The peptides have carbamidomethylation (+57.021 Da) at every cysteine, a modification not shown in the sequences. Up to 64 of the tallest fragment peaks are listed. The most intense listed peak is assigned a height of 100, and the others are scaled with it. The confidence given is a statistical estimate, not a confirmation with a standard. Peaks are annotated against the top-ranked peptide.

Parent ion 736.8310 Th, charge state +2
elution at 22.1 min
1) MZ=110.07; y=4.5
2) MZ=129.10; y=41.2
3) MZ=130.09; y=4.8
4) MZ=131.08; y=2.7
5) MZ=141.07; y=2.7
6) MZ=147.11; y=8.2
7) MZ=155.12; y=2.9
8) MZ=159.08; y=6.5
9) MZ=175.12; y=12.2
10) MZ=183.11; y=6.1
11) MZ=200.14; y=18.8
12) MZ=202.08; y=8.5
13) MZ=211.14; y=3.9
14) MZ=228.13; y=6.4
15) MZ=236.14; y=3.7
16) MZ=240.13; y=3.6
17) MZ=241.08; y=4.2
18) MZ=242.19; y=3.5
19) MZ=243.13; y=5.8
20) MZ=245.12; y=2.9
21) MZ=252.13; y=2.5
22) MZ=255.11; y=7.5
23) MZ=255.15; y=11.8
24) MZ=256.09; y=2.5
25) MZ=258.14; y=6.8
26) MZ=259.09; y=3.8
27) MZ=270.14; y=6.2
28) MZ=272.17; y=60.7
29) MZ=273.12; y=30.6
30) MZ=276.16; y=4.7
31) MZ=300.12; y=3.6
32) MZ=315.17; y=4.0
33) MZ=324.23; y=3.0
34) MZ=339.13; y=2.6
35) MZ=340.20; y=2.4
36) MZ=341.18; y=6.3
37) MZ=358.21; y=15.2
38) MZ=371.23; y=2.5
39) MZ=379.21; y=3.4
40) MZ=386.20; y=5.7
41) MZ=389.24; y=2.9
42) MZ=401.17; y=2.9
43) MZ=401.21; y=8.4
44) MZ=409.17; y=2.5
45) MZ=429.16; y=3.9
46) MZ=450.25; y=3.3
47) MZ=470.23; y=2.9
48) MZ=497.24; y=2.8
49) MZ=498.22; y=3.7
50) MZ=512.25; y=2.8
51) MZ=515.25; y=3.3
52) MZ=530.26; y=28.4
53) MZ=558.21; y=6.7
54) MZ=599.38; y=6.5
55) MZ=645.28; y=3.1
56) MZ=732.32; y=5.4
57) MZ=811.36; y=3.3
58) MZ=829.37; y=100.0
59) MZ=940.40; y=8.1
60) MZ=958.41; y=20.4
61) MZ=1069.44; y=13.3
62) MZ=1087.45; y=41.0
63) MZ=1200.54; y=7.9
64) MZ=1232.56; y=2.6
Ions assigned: 131.08 is a(2) | 141.07 is b(2)-H2O | 159.08 is b(2) | 175.12 is y(1) | 200.14 is NI-CO internal | 202.08 is SN internal | 228.13 is NI internal | 241.08 is EE-H2O internal | 243.13 is IE internal | 245.12 is a(3) | 255.11 is b(3)-H2O | 255.15 is y(2)-NH3 | 256.09 is b(3)-NH3 | 259.09 is EE internal | 272.17 is y(2) | 273.12 is b(3) | 300.12 is PSD internal | 315.17 is SNI internal | 358.21 is a(4) | 386.20 is b(4) | 401.21 is y(3) | 429.16 is EPSD internal | 497.24 is b(5)-H2O | 498.22 is b(5)-NH3 | 512.25 is y(4)-H2O | 515.25 is b(5) | 530.26 is y(4) | 558.21 is PSDEE internal | 645.28 is y(5) | 732.32 is y(6) | 829.37 is y(7) | 940.40 is y(8)-H2O | 958.41 is y(8) | 1069.44 is y(9)-H2O | 1087.45 is y(9) | 1200.54 is y(10)
Assignment: ASNIEEPSDEEPR
Posterior probability: 99%
Close rivals: none close
PTMs: none
Precursor mass error: +3.2 ppm
Matched intensity: 76%
Bond coverage: 11 of 12
Source protein: UBX domain-containing protein 10 (Ubxn10, Q8BG34)
Neutral mass: 1471.647 Da

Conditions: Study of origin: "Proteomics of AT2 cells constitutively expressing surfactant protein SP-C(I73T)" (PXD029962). Sample source (organism): Mus musculus. The digestion used trypsin. The instrument in this experiment was Q Exactive HF; ions were fragmented by HCD.